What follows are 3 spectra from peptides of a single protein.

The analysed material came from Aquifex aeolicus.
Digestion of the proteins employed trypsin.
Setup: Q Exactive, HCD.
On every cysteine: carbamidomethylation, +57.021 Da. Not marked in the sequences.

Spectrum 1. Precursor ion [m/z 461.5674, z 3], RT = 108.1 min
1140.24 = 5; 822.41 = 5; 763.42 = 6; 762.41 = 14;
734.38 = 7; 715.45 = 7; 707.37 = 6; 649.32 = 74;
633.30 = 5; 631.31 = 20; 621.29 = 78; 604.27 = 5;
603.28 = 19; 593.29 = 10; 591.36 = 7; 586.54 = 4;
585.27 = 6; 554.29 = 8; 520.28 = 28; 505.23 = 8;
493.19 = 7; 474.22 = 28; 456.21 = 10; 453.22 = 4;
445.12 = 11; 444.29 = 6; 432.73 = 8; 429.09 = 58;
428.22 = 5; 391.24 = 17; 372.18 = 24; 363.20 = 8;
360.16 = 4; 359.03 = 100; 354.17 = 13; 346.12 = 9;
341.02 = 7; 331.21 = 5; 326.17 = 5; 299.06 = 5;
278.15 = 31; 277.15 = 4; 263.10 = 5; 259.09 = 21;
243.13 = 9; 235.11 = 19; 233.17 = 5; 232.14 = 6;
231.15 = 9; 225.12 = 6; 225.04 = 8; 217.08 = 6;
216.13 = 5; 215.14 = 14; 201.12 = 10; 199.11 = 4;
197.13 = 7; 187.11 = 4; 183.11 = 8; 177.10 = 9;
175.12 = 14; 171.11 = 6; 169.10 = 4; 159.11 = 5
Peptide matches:
1. KSEEFIEELMK - almost certain
Peaks accounted for:
278.15,y2 +MK
391.24,y3 +L
520.28,y4 +E
649.32,y5 +E
762.41,y6 +I
216.13,b2 +KS
474.22,b4 +EE
621.29,b5 +F
734.38,b6 +I
631.31,y5-H2O
199.11,b2-NH3
456.21,b4-H2O
603.28,b5-H2O
593.29,a5
346.12,internal SEE
354.17,internal IEE-H2O
372.18,internal IEE
493.19,internal SEEF

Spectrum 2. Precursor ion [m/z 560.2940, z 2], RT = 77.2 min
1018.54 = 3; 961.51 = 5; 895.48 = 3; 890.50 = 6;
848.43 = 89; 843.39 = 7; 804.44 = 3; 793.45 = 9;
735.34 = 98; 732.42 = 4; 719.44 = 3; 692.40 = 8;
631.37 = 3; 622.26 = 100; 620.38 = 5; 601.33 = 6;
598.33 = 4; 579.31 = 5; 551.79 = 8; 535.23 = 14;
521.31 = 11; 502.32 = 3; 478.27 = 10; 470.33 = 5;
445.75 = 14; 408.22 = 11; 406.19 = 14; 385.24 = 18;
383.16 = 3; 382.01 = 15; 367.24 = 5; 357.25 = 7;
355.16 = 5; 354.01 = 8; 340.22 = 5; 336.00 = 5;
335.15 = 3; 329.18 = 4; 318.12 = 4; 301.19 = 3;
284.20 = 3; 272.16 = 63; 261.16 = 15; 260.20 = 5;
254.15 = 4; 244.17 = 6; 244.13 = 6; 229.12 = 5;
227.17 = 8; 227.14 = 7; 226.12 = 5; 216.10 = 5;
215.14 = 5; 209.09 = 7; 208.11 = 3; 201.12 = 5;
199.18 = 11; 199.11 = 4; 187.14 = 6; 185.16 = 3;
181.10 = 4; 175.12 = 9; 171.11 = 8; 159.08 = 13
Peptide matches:
1. TGILLSEACR - almost certain
Peaks accounted for:
175.12,y1 +R
335.15,y2 +C
406.19,y3 +A
535.23,y4 +E
622.26,y5 +S
735.34,y6 +L
848.43,y7 +L
961.51,y8 +I
1018.54,y9 +G
159.08,b2 +TG
272.16,b3 +I
385.24,b4 +L
318.12,y2-NH3
254.15,b3-H2O
367.24,b4-H2O
244.17,a3
357.25,a4
171.11,internal GI
199.18,internal IL-CO
201.12,internal LS
227.17,internal IL
284.20,internal GIL

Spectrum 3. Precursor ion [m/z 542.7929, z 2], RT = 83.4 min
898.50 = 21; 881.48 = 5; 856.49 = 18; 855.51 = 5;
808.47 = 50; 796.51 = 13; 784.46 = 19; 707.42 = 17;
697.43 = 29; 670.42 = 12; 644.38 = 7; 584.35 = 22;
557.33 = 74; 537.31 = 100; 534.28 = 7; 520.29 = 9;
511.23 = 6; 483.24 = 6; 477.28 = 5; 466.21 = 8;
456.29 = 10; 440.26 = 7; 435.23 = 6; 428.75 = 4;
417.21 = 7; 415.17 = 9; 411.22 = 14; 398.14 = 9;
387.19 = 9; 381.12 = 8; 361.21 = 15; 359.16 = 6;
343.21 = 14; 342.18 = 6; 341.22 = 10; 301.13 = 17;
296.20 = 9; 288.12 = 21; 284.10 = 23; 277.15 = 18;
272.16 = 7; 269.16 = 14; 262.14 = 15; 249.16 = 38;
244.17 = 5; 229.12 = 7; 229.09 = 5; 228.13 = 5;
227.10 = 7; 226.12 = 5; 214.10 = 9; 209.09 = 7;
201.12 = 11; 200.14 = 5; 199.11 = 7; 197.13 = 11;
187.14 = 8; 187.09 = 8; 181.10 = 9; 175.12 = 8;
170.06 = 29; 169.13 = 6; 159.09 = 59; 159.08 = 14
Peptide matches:
1. WNNIPVVDK - almost certain
Peaks accounted for:
262.14,y2 +DK
361.21,y3 +V
557.33,y5 +PV
670.42,y6 +I
784.46,y7 +N
898.50,y8 +N
301.13,b2 +WN
415.17,b3 +N
881.48,y8-NH3
284.10,b2-NH3
398.14,b3-NH3
511.23,b4-NH3
534.28,p-NH3^2
296.20,internal PVV
342.18,internal NNI
411.22,internal PVVD
159.09,Imm-W

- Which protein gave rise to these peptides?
  Succinate dehydrogenase flavoprotein subunit (frdA, O66855).

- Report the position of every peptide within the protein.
  TGILLSEACR (243-252), KSEEFIEELMK (424-434), WNNIPVVDK (479-487).

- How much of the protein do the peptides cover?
  Coverage: 30 of 571 residues, 5%.